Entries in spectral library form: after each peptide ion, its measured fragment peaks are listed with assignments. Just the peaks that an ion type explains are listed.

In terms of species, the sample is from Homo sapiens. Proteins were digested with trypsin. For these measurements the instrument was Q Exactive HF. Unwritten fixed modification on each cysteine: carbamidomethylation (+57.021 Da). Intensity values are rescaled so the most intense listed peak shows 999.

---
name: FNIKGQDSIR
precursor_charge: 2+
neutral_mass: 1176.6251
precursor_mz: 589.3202
ms2:
  120.081: 568  # F immonium
  175.119: 182  # y1
  200.141: 50  # internal-NI-CO
  228.135: 40  # internal-NI
  234.123: 53  # a2
  242.185: 55  # internal-IK
  245.093: 115  # b2-NH3
  262.119: 799  # b2
  288.202: 31  # y2
  375.239: 252  # y3
  393.709: 52  # y7-NH3++
  402.224: 267  # y7++
  458.761: 37  # y8++
  490.263: 38  # y4
  515.787: 62  # y9++
  618.329: 40  # y5
  675.342: 999  # y6
  786.411: 36  # y7-NH3
  803.434: 620  # y7
  916.517: 228  # y8
Posterior probability: 99%